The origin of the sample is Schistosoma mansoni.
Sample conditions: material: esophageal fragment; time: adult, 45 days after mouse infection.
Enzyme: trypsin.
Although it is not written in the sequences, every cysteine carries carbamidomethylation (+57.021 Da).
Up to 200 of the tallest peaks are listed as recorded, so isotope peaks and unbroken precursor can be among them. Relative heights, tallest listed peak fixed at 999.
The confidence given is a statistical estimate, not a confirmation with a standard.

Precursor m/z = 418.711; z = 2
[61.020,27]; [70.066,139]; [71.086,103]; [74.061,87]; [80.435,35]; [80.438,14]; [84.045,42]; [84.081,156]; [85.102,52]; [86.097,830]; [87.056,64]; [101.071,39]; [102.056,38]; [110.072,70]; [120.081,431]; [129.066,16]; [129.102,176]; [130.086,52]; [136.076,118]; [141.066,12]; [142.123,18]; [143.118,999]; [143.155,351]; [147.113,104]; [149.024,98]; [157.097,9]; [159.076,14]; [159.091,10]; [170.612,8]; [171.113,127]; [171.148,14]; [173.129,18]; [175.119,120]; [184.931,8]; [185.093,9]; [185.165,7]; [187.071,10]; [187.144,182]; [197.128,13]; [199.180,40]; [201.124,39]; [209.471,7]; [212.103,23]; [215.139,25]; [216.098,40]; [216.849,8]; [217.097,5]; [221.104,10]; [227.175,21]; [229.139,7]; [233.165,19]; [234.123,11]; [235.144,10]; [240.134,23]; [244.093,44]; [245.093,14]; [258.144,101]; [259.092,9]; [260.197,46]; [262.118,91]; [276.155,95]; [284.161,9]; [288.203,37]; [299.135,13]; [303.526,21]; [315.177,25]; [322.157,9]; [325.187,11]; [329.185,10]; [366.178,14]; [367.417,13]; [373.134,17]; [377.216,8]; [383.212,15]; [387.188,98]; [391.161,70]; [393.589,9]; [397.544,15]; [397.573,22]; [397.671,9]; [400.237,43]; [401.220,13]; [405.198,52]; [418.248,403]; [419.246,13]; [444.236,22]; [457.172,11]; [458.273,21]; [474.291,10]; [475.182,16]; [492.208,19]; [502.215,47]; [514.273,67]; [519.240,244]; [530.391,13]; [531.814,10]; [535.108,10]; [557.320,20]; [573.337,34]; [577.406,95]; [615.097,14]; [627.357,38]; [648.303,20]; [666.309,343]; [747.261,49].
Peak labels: imm. E-H2O at 84.045, imm. K-NH3 at 84.081, imm. L/I at 86.097, imm. N at 87.056, imm. E at 102.056, imm. F at 120.081, y(1)-H2O at 129.102, y(1)-NH3 at 130.086, a(2) at 143.118, y(1) at 147.113, b(2) at 171.113, internal NE-CO at 216.098, internal FN-CO at 234.123, internal NE at 244.093, y(2)-H2O at 258.144, internal EE at 259.092, internal FN at 262.118, y(2) at 276.155, internal NEE at 373.134, y(3)-H2O at 387.188, internal FNE at 391.161, y(3) at 405.198, y(4)-NH3 at 502.215, y(4) at 519.240, y(5)-H2O at 648.303, y(5) at 666.309
First choice: GLFNEEK
Est. probability: 0.99
Explained intensity: 58%; Bonds covered: 5 of 6; Residues whose order the peaks leave open: G1-L2